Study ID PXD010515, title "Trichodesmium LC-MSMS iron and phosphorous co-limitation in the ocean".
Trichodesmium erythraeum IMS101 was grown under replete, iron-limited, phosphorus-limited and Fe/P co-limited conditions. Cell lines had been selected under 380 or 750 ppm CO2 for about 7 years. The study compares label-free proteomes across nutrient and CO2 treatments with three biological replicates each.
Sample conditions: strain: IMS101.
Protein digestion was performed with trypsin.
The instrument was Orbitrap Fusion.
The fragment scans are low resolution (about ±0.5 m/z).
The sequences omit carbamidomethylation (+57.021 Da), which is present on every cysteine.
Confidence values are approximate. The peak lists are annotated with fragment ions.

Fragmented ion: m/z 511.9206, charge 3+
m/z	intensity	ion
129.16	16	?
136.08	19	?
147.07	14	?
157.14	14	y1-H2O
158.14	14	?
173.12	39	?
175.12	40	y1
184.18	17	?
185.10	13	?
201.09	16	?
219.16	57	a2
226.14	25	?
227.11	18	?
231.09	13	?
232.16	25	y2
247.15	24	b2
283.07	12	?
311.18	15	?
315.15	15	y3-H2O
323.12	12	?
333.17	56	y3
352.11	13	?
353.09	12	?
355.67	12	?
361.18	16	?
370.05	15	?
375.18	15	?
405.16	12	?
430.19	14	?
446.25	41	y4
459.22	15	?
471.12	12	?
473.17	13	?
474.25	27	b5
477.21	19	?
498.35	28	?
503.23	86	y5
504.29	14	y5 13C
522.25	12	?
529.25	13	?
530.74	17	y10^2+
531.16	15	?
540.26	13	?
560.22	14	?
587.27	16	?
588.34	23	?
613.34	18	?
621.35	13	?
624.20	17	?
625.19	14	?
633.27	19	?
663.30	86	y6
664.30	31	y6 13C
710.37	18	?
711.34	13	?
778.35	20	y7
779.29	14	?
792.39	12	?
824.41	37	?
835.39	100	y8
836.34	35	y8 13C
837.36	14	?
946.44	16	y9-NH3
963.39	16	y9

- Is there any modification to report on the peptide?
  Negative.

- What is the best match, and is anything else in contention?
  FVIGGPQGDCGLTGR
How sure: 99%

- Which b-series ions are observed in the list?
  b2 and b5.